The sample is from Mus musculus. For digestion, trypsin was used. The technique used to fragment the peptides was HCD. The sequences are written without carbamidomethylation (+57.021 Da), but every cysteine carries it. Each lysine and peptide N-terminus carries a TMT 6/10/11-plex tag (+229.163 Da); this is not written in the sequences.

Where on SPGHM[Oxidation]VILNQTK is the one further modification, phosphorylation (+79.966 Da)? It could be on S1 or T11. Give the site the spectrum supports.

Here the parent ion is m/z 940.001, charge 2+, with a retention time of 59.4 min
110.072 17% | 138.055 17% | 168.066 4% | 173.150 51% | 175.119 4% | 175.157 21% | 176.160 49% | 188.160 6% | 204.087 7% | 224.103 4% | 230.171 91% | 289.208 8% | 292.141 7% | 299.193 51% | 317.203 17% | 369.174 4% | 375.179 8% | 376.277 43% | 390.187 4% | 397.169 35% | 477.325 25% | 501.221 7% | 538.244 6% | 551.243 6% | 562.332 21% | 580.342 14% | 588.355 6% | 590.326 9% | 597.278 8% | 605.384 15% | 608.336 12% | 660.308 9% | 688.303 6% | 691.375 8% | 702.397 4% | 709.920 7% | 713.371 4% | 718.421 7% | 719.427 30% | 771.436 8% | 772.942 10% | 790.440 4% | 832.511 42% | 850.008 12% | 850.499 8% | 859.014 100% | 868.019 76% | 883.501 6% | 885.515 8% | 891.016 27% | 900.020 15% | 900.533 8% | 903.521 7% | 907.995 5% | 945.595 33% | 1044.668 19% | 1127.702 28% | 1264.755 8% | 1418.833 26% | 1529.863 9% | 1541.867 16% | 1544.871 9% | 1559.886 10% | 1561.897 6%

Result: site S1, S[Phospho]PGHM[Oxidation]VILNQTK. ion(s): b1+ at 397.169, y5+ at 832.511 and y6+ at 945.595 | fits: S1 | does not fit: T11.

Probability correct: 99%
Ions assigned:
| m/z | ion |
|---|---|
| 110.072 | immonium H |
| 230.171 | tag ion |
| 292.141 | internal-PGH |
| 369.174 | a1+ |
| 376.277 | y1+ |
| 397.169 | b1+ |
| 477.325 | y2+ |
| 538.244 | internal-PGHM[Oxidation]V |
| 551.243 | b3+ |
| 588.355 | y3-NH3+ |
| 590.326 | b4-H3PO4+ |
| 605.384 | y3+ |
| 660.308 | a4+ |
| 688.303 | b4+ |
| 702.397 | y4-NH3+ |
| 719.427 | y4+ |
| 832.511 | y5+ |
| 891.016 | precursor-H3PO4++ |
| 945.595 | y6+ |
| 1044.668 | y7+ |
| 1127.702 | y8-CH4SO+ |
| 1264.755 | y9-CH4SO+ |
| 1418.833 | y11-CH4SO+ |